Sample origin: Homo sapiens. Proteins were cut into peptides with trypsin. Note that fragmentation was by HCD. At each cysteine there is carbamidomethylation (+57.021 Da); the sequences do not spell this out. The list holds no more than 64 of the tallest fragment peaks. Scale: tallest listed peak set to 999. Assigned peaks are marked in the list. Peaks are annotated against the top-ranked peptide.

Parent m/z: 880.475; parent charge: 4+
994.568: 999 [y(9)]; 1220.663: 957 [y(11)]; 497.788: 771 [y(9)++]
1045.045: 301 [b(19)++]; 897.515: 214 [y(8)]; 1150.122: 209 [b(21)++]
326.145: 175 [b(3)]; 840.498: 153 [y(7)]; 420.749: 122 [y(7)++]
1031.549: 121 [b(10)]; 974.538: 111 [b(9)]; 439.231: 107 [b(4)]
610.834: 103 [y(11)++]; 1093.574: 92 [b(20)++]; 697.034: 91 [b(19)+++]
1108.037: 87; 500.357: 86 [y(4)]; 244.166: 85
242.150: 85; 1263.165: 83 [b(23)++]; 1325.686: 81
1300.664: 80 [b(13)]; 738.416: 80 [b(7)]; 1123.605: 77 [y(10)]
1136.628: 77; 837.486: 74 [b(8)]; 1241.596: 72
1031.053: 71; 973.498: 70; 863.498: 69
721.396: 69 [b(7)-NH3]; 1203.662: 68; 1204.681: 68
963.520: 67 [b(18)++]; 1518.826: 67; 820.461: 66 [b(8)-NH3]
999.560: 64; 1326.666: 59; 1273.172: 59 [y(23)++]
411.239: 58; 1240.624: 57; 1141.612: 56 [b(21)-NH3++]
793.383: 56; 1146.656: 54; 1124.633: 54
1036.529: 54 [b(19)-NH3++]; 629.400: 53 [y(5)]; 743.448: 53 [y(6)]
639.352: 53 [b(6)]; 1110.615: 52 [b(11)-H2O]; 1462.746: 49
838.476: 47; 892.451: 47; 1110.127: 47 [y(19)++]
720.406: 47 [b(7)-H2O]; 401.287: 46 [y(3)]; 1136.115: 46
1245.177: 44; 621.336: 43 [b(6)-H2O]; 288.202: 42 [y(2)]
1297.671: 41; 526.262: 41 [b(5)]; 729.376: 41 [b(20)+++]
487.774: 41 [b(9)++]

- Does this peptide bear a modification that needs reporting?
  No, none to report.

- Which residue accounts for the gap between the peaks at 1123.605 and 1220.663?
  The spacing comes out at 97.058. That corresponds to proline (P), residue mass 97.053.

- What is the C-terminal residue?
  Arginine, R.

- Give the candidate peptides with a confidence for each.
  PNNLSLVVHGPGDLRLENYPIPEPGPNEVLLR
P(correct): 0.99
Alternative assignments: nothing close

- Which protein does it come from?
  Sorbitol dehydrogenase (SORD, Q00796), residues 7 to 38.

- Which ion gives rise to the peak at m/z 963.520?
  At m/z 963.520 the ion is b(18)++, which denotes the first 18 residues (PNNLSLVVHGPGDLRLEN), charge 2+.

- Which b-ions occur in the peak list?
  b3, b4, b5, b6, b7, b8, b9, b10, b13, b18, b19, b20, b21 and b23.